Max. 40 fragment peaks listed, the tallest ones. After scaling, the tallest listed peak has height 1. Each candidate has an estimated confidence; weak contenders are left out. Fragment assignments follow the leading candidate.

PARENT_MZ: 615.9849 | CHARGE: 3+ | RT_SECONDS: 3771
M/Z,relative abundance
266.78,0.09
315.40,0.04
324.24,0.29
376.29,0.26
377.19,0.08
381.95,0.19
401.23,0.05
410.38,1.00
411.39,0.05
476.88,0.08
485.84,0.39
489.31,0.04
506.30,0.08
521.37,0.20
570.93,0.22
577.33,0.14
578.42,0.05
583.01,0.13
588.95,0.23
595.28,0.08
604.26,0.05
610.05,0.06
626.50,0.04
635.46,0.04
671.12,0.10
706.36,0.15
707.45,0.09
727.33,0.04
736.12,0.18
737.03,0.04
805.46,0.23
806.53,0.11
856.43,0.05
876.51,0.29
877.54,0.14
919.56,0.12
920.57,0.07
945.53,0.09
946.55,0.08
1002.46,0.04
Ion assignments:
| m/z | ion |
|---|---|
| 376.29 | y1 |
| 266.78 | y2^2 |
| 381.95 | y4^2 |
| 410.38 | y5^2 |
| 485.84 | y6^2 |
| 521.37 | y7^2 |
| 570.93 | y8^2 |
| 635.46 | y9^2 |
| 671.12 | y10^2 |
| 506.30 | b2 |
| 577.33 | b3 |
| 706.36 | b4 |
| 805.46 | b5 |
| 876.51 | b6 |
| 736.12 | b11^2 |
| 476.88 | y6-18^2 |
| 324.24 | y3^2 or y6^3 |
| 610.05 | precursor-18^3 |
| 377.19 | y1 iso1 |
| 578.42 | b3 iso1 |
| 707.45 | b4 iso1 |
| 806.53 | b5 iso1 |
| 877.54 | b6 iso1 |
ID: (tmt)-YLAEVAC(triox)GDDRK(tmt)
Match probability: 90%
Also possible: -
Modified residues: a TMT 6/10/11-plex tag on the N-terminus, trioxidation on C7 and a TMT 6/10/11-plex tag on K12
Molecular formula: C72[13C]8H130N18[15N]2O27S
Precursor mass error: -0.8 ppm
Cleavages seen: 9 of 11
From protein: 14-3-3 protein theta (YWHAQ, P27348)
Residues: 128-139
Species: Homo sapiens
Order not shown by the fragments: Y1-L2

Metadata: Sample origin: Homo sapiens. Proteolytic enzyme: trypsin. The spectra come from Orbitrap Fusion Lumos, and fragmentation was by CID. Fragment tolerance: 0.5 m/z.